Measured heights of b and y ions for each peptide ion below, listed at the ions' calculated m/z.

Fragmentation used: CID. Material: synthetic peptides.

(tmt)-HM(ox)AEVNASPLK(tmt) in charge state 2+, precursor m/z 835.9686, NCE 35
367.229 (200) [b1]
376.276 (400) [y1]
586.413 (999) [y3]
673.445 (400) [y4]
714.344 (200) [b4]
744.482 (400) [y5]
813.413 (599) [b5]
858.525 (400) [y6]
957.593 (400) [y7]
998.493 (200) [b7]
1085.525 (200) [b8]
1086.636 (400) [y8]
1157.673 (400) [y9]

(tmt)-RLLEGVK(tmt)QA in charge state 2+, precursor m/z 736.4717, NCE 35
386.271 (200) [b1]
499.355 (80) [b2]
575.371 (280) [y3]
612.439 (230) [b3]
627.919 (410) [b7²⁺]
674.440 (40) [y4]
691.948 (999) [b8²⁺]
731.461 (360) [y5]
741.482 (410) [b4]
798.503 (40) [b5]
860.504 (130) [y6]
897.572 (120) [b6]
973.588 (160) [y7]
1086.672 (390) [y8]
1254.830 (30) [b7]

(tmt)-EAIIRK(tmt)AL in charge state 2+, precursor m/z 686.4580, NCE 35
359.213 (125) [b1]
406.763 (12) [b5²⁺]
430.250 (237) [b2]
471.837 (12) [y6²⁺]
507.355 (999) [y7²⁺]
543.334 (150) [b3]
560.397 (162) [y3]
585.392 (225) [b6²⁺]
620.911 (575) [b7²⁺]
656.418 (412) [b4]
716.498 (62) [y4]
812.519 (162) [b5]
829.582 (112) [y5]
942.666 (287) [y6]
1013.703 (200) [y7]

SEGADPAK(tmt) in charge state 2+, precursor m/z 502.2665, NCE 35
217.082 (80) [b2]
274.103 (70) [b3]
330.200 (70) [y4²⁺]
345.140 (100) [b4]
376.276 (90) [y1]
394.229 (70) [y6²⁺]
447.313 (40) [y2]
458.750 (20) [y7²⁺]
460.167 (649) [b5]
544.366 (999) [y3]
628.257 (50) [b7]
659.393 (260) [y4]
730.430 (20) [y5]
787.451 (70) [y6]

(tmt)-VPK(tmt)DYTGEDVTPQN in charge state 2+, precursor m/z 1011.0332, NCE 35
329.239 (80) [b1]
358.172 (180) [y3]
459.220 (50) [y4]
610.358 (20) [b7²⁺]
674.879 (120) [b8²⁺]
732.393 (729) [b9²⁺]
781.927 (500) [b10²⁺]
783.549 (60) [b3]
832.451 (999) [b11²⁺]
846.918 (200) [y13²⁺]
859.379 (30) [y8]
898.576 (400) [b4]
945.006 (430) [b13²⁺]
960.427 (50) [y9]
1061.640 (60) [b5]
1123.490 (90) [y10]
1162.687 (60) [b6]
1219.709 (20) [b7]
1348.751 (70) [b8]
1463.778 (80) [b9]
1562.847 (140) [b10]
1663.894 (350) [b11]
1692.828 (100) [y13]

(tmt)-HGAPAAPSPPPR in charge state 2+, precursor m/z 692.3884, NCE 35
272.172 (20) [y2]
367.229 (250) [b1]
369.224 (30) [y3]
416.237 (10) [b7²⁺]
424.251 (240) [b2]
459.753 (10) [b8²⁺]
466.277 (280) [y4]
495.288 (639) [b3]
553.309 (20) [y5]
556.806 (10) [b10²⁺]
592.340 (30) [b4]
605.333 (30) [b11²⁺]
650.362 (270) [y6]
663.378 (150) [b5]
721.399 (70) [y7]
734.415 (300) [b6]
792.436 (30) [y8]
831.467 (10) [b7]
889.489 (999) [y9]
918.500 (430) [b8]
960.526 (190) [y10]
1015.552 (10) [b9]
1017.548 (749) [y11]
1209.658 (40) [b11]

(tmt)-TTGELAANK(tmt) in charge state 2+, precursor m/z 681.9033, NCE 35
316.700 (10) [y4²⁺]
331.218 (220) [b1]
373.242 (10) [y5²⁺]
376.276 (549) [y1]
432.266 (120) [b2]
437.763 (40) [y6²⁺]
466.274 (20) [y7²⁺]
489.287 (140) [b3]
490.319 (400) [y2]
516.798 (80) [y8²⁺]
561.356 (569) [y3]
618.330 (999) [b4]
632.393 (639) [y4]
731.414 (320) [b5]
745.477 (519) [y5]
802.451 (420) [b6]
873.488 (250) [b7]
874.520 (240) [y6]
931.541 (250) [y7]
987.531 (250) [b8]
1032.589 (380) [y8]